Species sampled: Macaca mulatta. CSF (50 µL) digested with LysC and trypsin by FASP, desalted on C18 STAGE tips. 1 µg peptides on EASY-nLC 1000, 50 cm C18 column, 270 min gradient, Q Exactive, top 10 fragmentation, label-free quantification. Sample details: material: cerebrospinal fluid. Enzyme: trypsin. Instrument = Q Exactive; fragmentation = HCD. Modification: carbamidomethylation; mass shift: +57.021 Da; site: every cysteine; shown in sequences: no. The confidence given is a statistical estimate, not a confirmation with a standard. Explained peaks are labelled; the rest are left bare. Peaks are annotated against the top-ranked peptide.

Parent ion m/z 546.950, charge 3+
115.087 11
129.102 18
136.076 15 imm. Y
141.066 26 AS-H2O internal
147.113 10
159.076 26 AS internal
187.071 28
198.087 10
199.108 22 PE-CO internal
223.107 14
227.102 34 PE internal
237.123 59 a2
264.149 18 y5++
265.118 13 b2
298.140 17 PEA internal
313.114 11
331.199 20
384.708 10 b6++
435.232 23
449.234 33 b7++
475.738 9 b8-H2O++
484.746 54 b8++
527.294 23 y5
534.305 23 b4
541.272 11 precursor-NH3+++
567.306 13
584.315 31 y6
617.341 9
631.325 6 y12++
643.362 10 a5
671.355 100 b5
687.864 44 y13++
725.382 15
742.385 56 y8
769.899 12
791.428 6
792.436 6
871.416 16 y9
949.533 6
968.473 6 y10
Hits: {"TYLRHPEASGPARPS": "99%"}
Modified residues: none
Chemical formula: C71H111N23O22
Matched intensity: 76%
Bond coverage: 9 of 14
Measured neutral mass: 1637.828 Da
Peptide ends: one end was not made by the enzyme
Residues the ladder does not order: T1-Y2, P11-S15